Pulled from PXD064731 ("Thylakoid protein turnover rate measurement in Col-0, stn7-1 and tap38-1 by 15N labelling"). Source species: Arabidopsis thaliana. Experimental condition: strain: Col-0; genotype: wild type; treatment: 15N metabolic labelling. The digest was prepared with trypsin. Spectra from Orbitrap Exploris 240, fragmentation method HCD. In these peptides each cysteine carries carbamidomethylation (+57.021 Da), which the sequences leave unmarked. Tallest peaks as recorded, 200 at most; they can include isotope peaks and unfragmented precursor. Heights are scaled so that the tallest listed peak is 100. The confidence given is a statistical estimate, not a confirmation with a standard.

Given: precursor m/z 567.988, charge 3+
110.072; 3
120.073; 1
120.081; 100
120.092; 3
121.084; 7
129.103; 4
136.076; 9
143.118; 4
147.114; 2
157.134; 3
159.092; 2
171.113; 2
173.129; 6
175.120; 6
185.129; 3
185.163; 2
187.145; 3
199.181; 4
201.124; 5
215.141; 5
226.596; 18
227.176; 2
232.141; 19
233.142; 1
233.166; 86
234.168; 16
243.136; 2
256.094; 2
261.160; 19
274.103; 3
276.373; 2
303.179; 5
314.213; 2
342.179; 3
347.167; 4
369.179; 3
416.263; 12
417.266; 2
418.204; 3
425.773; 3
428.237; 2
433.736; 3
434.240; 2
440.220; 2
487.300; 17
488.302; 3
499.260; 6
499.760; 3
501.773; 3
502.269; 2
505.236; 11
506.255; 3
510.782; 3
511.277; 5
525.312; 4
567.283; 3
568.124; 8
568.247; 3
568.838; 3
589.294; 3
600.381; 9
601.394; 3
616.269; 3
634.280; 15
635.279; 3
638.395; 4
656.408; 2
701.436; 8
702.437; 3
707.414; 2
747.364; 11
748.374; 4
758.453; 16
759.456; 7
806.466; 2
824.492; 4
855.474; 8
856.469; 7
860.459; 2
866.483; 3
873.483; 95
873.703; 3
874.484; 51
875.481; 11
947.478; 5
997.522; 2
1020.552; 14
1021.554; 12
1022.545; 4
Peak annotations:
- 232.141: y2
- 634.280: y6
- 505.236: y5
- 747.364: y7
- 175.120: y1
- 947.478: y9
- 638.395: b7-H2O
- 347.167: y3
- 824.492: b9-H2O
- 418.204: y4
- 635.279: y6 isotope
- 616.269: y6-H2O
- 860.459: y8
- 233.142: y2 isotope
Top hit: AGTVLTLVSLLESADGR
Confidence: 90%
Runners-up: -
Molecular formula: C73H128N20O26 | Calculated monoisotopic mass: 1700.9309 Da | Intensity explained: 12% | Bonds covered: 9 of 16 | Protein's organism: Arabidopsis thaliana | Observed mass: 1700.942 Da